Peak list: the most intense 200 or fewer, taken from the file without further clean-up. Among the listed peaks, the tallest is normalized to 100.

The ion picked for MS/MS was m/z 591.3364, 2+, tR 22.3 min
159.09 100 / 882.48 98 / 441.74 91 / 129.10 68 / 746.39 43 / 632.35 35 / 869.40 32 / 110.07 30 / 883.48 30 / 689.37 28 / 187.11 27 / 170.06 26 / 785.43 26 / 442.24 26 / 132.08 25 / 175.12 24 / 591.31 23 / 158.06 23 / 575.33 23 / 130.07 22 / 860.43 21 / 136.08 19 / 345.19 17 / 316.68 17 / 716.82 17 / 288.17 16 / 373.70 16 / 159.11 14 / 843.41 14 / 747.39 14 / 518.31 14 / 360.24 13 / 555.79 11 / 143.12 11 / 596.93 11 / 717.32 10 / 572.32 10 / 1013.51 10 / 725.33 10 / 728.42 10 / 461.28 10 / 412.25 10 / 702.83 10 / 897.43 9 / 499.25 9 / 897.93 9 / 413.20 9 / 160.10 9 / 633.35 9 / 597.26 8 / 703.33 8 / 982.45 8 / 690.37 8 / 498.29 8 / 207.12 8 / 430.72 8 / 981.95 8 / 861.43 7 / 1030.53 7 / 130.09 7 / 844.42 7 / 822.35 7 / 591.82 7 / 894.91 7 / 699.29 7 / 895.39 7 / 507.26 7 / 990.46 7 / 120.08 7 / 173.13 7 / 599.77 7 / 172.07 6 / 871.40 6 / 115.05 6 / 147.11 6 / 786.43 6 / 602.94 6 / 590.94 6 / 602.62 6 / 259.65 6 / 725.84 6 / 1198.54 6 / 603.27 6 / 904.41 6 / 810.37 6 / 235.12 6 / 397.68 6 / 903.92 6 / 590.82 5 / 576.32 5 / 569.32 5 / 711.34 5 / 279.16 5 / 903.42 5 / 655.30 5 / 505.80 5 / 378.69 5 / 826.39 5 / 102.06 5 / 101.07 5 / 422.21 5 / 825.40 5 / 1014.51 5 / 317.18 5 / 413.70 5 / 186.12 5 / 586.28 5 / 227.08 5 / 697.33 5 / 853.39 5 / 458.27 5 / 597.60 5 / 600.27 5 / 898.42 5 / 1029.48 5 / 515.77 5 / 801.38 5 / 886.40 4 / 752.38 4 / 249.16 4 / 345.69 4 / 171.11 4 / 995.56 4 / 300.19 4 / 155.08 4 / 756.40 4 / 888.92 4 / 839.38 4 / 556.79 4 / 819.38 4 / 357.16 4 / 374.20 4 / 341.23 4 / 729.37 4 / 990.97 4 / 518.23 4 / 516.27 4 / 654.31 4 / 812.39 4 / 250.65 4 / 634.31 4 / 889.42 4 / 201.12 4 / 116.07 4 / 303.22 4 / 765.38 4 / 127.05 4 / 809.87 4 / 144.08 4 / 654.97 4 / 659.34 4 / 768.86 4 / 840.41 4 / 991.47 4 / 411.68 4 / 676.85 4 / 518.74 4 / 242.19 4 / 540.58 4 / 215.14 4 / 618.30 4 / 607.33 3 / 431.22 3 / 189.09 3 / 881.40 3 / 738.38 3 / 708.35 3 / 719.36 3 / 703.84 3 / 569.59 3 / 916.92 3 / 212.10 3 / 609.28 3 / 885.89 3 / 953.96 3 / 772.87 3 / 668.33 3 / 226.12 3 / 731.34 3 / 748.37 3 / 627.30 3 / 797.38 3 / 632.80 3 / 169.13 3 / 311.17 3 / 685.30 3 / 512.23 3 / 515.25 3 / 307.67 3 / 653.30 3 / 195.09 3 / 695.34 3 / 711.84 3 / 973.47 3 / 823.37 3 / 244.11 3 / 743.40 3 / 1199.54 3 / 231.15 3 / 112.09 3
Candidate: SVIPGGVNSPVR 99%
PTMs: none; Calculated monoisotopic mass: 1180.6564 Da; Mass error: +1.5 ppm; Bonds covered: 6 of 11; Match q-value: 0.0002; Protein match: Glutamate-1-semialdehyde 2,1-aminomutase (hemL, B2UNE3); Stretches of unproven order: S1-V2, G5-V7, S9-V11
Ions assigned: R-NH3 immonium 112.09, a2 159.11, y1 175.12, b2 187.11, internal PGG 212.10, b3 300.19, internal PGGV 311.17, y9++ 441.74, y9++ M+1 442.24, y4 458.27, y10++ 498.29, y5 572.32, y8 785.43, y8 M+1 786.43, y9 882.48, y9 M+1 883.48, y10 995.56
Probable co-eluting peptide: WGGSEKGHVNYPHWSTVGLNGGGGGTGKR [z=5] - b2 244.11, y2 303.22, y3 360.24, y4 461.28, y7 632.35, y8 689.37, y9 746.39, b8 839.38, y10 860.43

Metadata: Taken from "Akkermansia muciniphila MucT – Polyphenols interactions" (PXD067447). The biological material was derived from Akkermansia muciniphila ATCC BAA-835. Experimental condition: strain: MucT (ATCC BAA-835); material: cells; medium: basal medium; treatment: vehicle control; time: 12 h. Protein digestion was performed with trypsin. Mass spectrometer: Orbitrap Exploris 480. Fragmentation method: HCD.